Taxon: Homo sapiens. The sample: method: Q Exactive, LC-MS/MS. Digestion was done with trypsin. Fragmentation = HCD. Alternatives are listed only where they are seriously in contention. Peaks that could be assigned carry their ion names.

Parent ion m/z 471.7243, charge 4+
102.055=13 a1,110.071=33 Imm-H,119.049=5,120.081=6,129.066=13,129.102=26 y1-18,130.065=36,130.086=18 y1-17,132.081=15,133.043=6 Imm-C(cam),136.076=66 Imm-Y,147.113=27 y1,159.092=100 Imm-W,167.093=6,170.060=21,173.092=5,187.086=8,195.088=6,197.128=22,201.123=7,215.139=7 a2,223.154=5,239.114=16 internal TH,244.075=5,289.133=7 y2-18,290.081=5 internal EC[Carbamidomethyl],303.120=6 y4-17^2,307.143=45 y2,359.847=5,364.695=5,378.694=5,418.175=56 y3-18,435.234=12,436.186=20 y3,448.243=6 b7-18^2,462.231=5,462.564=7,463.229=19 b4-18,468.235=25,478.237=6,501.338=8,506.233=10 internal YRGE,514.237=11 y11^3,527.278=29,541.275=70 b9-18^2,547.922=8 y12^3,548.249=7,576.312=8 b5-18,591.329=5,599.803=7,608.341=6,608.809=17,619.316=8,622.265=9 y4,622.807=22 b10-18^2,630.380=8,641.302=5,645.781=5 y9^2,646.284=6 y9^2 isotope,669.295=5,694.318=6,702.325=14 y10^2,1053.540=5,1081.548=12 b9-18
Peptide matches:
1. ELTHIYRGEYWEC[Carbamidomethyl]K [confident]
PTMs: carbamidomethylation on C13
Precursor mass error: +0.5 ppm
Intensity explained: 65%
Cleavages seen: 8 of 13
Protein: Oxysterol-binding protein 1 (OSBP, P22059)
Residues: 782-795
Protein's organism: Homo sapiens
Stretches of unproven order: E1-L2, Y6-Y10